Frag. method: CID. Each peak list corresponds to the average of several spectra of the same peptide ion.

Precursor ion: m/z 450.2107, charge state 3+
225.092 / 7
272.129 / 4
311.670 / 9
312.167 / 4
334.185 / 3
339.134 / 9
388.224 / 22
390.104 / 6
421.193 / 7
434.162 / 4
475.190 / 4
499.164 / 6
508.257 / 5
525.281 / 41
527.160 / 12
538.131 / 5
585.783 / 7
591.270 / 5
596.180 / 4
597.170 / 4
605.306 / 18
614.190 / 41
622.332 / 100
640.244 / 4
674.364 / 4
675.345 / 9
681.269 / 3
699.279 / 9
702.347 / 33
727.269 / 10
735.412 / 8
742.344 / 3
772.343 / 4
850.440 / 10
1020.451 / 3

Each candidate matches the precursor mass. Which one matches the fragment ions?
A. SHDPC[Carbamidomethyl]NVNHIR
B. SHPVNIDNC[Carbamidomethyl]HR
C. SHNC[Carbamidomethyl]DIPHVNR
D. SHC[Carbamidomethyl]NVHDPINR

C: SHNC[Carbamidomethyl]DIPHVNR.

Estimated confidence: 99%
What each peak is: y3 (388.224), y4 (525.281), y5 (622.332), y5^2+ (311.670), y6 (735.412), y7 (850.440), y10^3+ (421.193), b2 (225.092), b3 (339.134), b4 (499.164), b5 (614.190), b6 (727.269), y2-NH3 (272.129), y4-NH3 (508.257), y5-NH3 (605.306), b5-H2O (596.180), a6 (699.279), int. PHV (334.185), int. NC[Carbamidomethyl]D (390.104), int. HNC[Carbamidomethyl]D (527.160), y5^2+ isotope (312.167)